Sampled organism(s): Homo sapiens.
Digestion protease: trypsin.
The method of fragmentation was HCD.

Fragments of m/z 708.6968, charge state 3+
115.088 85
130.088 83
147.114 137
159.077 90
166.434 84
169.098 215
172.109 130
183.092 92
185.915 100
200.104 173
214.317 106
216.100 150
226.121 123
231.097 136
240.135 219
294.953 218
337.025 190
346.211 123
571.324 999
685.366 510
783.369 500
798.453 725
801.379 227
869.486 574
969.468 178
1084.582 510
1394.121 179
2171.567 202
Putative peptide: QAASTSGPTPAASQALNPQAQK [very likely]
Chemical formula: C88H146N28O33 | Theoretical neutral mass: 2123.0607 Da | Protein match: CREB-binding protein (CREBBP, Q92793) | Location: 136-157 | Protein's organism: Homo sapiens | Precursor neutral mass: 2123.069 Da | Residues the ladder does not order: Q1-A2, A3-T9, P10-A11, S13-Q14, P18-Q19, A20-Q21
Fragment annotation:
147.114  y1
346.211  y3
571.324  y5
685.366  y6
798.453  y7
869.486  y8
1084.582  y10
200.104  b2
801.379  b9
969.468  b11
130.088  y1-NH3
783.369  b9-H2O
172.109  a2
159.077  int(AS)
169.098  int(PA)
216.100  int(SQ)
226.121  int(PQ)
240.135  int(PAA)